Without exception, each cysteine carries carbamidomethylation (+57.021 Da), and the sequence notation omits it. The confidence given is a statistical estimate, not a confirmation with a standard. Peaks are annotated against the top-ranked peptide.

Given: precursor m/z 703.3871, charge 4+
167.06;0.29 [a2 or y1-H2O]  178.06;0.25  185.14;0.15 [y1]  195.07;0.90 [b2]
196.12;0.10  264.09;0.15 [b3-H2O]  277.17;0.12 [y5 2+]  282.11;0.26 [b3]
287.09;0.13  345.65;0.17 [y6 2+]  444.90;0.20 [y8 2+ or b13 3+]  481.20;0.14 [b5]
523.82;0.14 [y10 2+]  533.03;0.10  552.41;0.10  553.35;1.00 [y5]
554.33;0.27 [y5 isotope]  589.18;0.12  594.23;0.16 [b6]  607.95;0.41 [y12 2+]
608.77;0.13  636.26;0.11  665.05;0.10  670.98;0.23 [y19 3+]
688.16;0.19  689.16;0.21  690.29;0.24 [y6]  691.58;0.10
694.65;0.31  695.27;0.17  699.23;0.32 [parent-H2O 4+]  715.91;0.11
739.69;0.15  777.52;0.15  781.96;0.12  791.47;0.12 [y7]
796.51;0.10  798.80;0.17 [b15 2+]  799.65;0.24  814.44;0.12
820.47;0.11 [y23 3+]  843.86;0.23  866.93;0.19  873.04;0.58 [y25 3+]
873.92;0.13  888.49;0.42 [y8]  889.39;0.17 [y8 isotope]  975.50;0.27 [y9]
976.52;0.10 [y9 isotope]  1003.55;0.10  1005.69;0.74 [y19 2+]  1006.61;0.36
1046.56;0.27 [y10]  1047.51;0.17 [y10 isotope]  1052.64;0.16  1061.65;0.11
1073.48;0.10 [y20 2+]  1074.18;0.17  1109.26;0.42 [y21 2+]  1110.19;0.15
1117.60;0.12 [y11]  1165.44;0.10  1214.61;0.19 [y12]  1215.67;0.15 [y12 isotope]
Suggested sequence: GHSAQIAK[+8.0142]PIR[+10.0083]PGQHPAASPTHPSAIR[+10.0083]
Confidence: 0.99
Modified residues: a heavy SILAC label on K8, a heavy SILAC label on R11 and a heavy SILAC label on R27 | Molecular formula: C103[13C]18H196N32[15N]10O34 | Explained intensity: 66% | Cleavages seen: 16 of 26 | Protein match: Kinesin-1 heavy chain (KIF5B, P33176) | Position in protein: 915-941 | Taxon: Homo sapiens | Residues the ladder does not order: G1-H2, P9-H15, P23-I26

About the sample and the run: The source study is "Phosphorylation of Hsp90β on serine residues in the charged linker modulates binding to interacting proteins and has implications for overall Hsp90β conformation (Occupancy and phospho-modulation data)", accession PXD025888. The biological material was derived from Homo sapiens. The instrument was Orbitrap Fusion. Fragment m/z values are accurate only to about 0.5.